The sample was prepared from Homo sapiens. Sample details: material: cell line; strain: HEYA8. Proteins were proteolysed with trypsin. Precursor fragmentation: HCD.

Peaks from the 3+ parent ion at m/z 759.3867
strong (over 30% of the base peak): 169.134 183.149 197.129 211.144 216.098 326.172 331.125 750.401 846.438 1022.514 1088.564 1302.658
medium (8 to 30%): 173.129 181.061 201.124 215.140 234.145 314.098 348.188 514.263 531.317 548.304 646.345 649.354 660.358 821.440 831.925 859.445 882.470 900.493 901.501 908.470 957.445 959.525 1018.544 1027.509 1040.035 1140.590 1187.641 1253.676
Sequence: PVELSDRETLLNSATTSLNSK at M+1 - 90%
Modified residues: none | Calculated monoisotopic mass: 2274.1703 Da | Bonds covered: 12 of 20 | Source protein: T-complex protein 1 subunit delta (CCT4, P50991) | Protein positions: 154-174 | Precursor neutral mass: 2275.138 Da (M+1 peak)
Fragment assignments: [(169.134, "a2"), (173.129, "int LS-CO"), (197.129, "b2"), (201.124, "int LS"), (215.140, "int TL"), (234.145, "y2"), (326.172, "b3"), (348.188, "y3"), (514.263, "b9++"), (548.304, "y5"), (649.354, "y6"), (750.401, "y7"), (821.440, "y8"), (908.470, "y9"), (1022.514, "y10"), (1027.509, "b9"), (1040.035, "y19++"), (1140.590, "b10"), (1253.676, "b11")]